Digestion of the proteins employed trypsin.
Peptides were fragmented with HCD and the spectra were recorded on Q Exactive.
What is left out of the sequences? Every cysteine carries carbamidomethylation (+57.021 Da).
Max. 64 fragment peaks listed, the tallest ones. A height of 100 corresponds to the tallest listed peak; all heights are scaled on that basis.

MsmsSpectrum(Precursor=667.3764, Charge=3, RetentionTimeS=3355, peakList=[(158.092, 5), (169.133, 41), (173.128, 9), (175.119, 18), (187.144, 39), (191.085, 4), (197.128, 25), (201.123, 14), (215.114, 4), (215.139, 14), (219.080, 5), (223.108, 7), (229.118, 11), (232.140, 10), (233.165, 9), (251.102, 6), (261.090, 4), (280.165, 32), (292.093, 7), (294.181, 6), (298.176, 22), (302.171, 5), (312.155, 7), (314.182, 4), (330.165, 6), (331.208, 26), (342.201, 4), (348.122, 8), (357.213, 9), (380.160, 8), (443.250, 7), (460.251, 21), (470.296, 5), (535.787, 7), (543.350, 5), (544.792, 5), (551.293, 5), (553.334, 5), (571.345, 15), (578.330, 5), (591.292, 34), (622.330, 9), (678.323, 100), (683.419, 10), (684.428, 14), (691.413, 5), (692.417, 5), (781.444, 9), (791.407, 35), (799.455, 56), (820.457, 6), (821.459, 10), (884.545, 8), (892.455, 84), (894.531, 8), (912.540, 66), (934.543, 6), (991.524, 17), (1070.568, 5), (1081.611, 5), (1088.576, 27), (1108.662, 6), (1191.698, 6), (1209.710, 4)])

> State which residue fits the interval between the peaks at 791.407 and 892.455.
A difference of 101.048 is observed; it matches threonine (T), residue mass 101.048.

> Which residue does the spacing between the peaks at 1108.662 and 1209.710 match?
Gap of 101.048 observed, consistent with residue mass 101.048 for threonine (T).

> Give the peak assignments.
y6 678.323; y8 892.455; b8 912.540; b7 799.455; int. PV-28 169.133; int. TI-28 187.144; y7 791.407; y5 591.292; int. PVT-18 280.165; y10 1088.576; y3 331.208; int. PV 197.128; int. PVT 298.176; y4 460.251; y1 175.119; y9 991.524; b5 571.345; b6 684.428; int. TI 215.139; int. VT 201.123; int. LD 229.118; y2 232.140; int. VT-28 173.128; b3 357.213; b7-18 781.444; int. SME 348.122; b8-18 894.531; a8 884.545; y10-18^2 535.787; int. LDTI 443.250; int. LDT-18 312.155; b10 1108.662; int. LDT 330.165; b11-18 1191.698; y1-17 158.092; b5-18 553.334; int. SM 219.080; y10^2 544.792; a5 543.350; y10-18 1070.568; int. TIS 302.171; int. ME 261.090; y3-17 314.182; b11 1209.710; int. SM-28 191.085; y2-17 215.114; int. ILD 342.201

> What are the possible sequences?
1. KLDTILDIPVTISMEVGR - near certain, 99%

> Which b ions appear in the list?
b3, b5, b6, b7, b8, b10 and b11.

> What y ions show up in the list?
y1, y2, y3, y4, y5, y6, y7, y8, y9 and y10.

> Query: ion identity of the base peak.
The ion y6 accounts for m/z 678.323: the last 6 residues (SMEVGR), charge 1+.